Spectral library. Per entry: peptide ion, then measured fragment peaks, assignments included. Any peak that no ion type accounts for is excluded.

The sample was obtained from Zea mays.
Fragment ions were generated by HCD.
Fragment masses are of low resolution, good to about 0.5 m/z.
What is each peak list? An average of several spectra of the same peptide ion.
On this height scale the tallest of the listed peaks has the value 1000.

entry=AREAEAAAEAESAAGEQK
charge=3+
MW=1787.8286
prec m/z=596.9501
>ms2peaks
1019.53: 120 y10
970.55: 245 b10
900.46: 227 b9 isotope
899.46: 784 b9
891.41: 131 y9 isotope
890.54: 412 y9
820.51: 140 y8 isotope
819.48: 439 y8
771.50: 280 b8 isotope
770.48: 848 b8
700.38: 290 b7 isotope
699.45: 1000 b7
691.48: 183 y7 isotope
690.40: 839 y7
628.36: 505 b6
603.35: 340 y6
557.38: 223 b5
550.50: 151 b11 2+
533.43: 135 y5 isotope
532.41: 593 y5
515.30: 134 y5-NH3
462.09: 94 y4 isotope
461.27: 393 y4
450.22: 224 b9 2+
428.35: 112 b4
386.01: 365 b8 2+
357.22: 110 b3
350.23: 191 b7 2+
275.19: 208 y2
257.24: 146 y2-H2O
211.21: 116 b2-NH3
ID confidence: very high

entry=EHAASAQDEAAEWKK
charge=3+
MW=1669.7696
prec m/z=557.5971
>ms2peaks
977.60: 269 y8 isotope
976.55: 757 y8
939.54: 163 b9
861.56: 325 y7
810.45: 390 b8
733.52: 303 y6 isotope
732.46: 1000 y6
695.40: 229 b7
667.50: 155 y12 2+
662.53: 193 y5 isotope
661.47: 927 y5
631.81: 250 y11 2+
590.46: 372 y4
588.53: 205 y10 2+
572.42: 155 y4-H2O
567.38: 543 b6
551.72: 294 parent-H2O 3+
550.32: 148 b6-H2O isotope
549.33: 597 b6-H2O
497.23: 163 b5 isotope
496.25: 414 b5
478.28: 487 b5-H2O
462.38: 147 y3 isotope
461.35: 774 y3
409.19: 320 b4
366.76: 309 y6 2+
338.19: 391 b3
331.30: 134 y5 2+
284.20: 159 b6 2+
275.27: 492 y2
267.15: 484 b2
239.22: 157 a2
147.18: 257 y1
ID confidence: very high

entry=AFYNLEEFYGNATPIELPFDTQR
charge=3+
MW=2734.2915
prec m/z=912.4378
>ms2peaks
1216.60: 457 y10 isotope
1215.51: 670 y10
1014.34: 89 b8
1006.54: 167 y8 isotope
1005.41: 255 y8
877.43: 128 y7 isotope
876.48: 228 y7
764.29: 309 y6 isotope
763.32: 1000 y6
738.42: 76 b6
721.31: 69 b6-NH3
658.97: 88 y11 2+
609.30: 177 b5
608.29: 158 y10 2+
519.19: 75 y4
503.33: 72 y8 2+
479.18: 70 b4-NH3
404.16: 186 y3
382.23: 109 y6 2+ or b3
219.06: 144 b2
175.09: 120 y1
120.18: 190 imm F
ID confidence: very high